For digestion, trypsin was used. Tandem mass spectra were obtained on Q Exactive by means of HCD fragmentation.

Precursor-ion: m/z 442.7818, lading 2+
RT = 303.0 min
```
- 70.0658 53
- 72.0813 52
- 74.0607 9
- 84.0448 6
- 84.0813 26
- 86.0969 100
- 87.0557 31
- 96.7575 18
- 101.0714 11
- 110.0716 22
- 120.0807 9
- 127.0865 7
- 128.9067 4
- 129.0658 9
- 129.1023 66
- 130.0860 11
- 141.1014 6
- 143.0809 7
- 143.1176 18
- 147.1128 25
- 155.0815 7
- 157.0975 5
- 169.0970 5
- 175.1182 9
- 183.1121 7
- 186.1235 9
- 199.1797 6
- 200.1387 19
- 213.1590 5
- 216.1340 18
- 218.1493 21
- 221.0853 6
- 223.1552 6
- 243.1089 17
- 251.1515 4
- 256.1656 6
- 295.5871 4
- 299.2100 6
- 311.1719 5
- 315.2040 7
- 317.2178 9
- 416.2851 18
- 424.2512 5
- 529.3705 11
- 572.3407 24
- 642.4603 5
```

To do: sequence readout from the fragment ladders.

Precursor m/z = 442.7818, charge = 2+, neutral mass = 883.549 Da.

The y ladder begins at 19.018 (water plus a proton) and is read from the C-terminus:
y1 147.1128: +128.0950 = K
y2 218.1493: +71.0365 = A
y3 317.2178: +99.0685 = V
y4 416.2851: +99.0673 = V
y5 529.3705: +113.0854 = L/I
y6 642.4603: +113.0898 = L/I
What is left from the last y ion to MH+: 242.10 = a gap, perhaps N + Q

Stepping through the b ions from the N-terminus, beginning from a proton (1.007):
b 129.0658: +128.0585 = a gap, perhaps Q, or A + G
b 243.1089: +114.0431 = N

These steps get as far as [128.0585]NLLVVAK, leaving the gaps open. Read L as L or I.

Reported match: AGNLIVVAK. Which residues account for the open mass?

Gap 128.0585 -> AG (128.059)
Whole peptide: calculated 883.549 Da, measured 883.549.

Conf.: 99%
Peak identities: Imm-L/I (86.0969), y1-H2O (129.1023), Imm-V (72.0813), Imm-N (87.0557), Imm-K-NH3 (84.0813), y1 (147.1128), y2 (218.1493), y2-H2O (200.1387), y4 (416.2851), b3 (243.1089), y1-NH3 (130.0860), y5 (529.3705), a2 (101.0714), b2 (129.0658), y3 (317.2178), y3-H2O (299.2100), y6 (642.4603)